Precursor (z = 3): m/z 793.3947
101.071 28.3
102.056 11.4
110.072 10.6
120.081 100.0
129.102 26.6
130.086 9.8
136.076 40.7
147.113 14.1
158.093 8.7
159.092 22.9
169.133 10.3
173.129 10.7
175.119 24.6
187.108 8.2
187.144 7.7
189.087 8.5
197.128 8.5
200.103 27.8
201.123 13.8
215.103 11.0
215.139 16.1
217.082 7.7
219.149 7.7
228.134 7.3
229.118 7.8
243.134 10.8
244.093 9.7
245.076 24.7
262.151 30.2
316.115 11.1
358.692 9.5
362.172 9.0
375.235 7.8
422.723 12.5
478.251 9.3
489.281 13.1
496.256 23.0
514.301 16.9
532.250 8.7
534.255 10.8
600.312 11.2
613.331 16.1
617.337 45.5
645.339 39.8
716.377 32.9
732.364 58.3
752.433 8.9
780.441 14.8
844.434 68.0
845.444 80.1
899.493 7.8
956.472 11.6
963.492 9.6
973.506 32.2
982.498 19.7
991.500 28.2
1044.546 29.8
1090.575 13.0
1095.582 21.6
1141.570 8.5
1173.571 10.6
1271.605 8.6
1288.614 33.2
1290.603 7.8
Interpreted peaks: 101.071 immonium Q | 102.056 immonium E | 120.081 immonium F | 158.093 y1-NH3 | 173.129 internal IS-CO | 175.119 y1 | 187.108 internal VD-CO | 200.103 internal AQ | 201.123 internal IS | 215.103 internal VD | 217.082 internal DE-CO | 228.134 internal NI | 229.118 internal DL | 244.093 internal DQ | 245.076 internal DE | 262.151 y2 | 316.115 internal DEA | 358.692 b6^2 | 362.172 internal FVD | 375.235 y3 | 422.723 b7^2 | 478.251 y8-H2O^2 | 489.281 y4 | 496.256 b8^2 | 532.250 b4 | 600.312 y5-NH3 | 617.337 y5 | 645.339 b5 | 716.377 b6 | 732.364 y6 | 780.441 b7-CH4SO | 844.434 b7 | 845.444 y7 | 956.472 y8-NH3 | 973.506 y8 | 991.500 b8 | 1044.546 y9 | 1090.575 b9 | 1288.614 y11
ID: M[+15.9949]RDLLAQFVDEAQLDQNISR
Confidence: very strong, 99%
Other candidates: none close
Elemental formula: C100H164N30O35S; Error: -3.1 ppm; Explained intensity: 73%; Cleavages seen: 15 of 19; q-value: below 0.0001; Protein match: IP09819p (Dmel\CG15602, Q4QQ70); Neutral mass: 2377.162 Da

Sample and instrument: Material from Drosophila melanogaster was analysed. The protease here was trypsin. Fragment spectra were generated by HCD and measured on Q Exactive.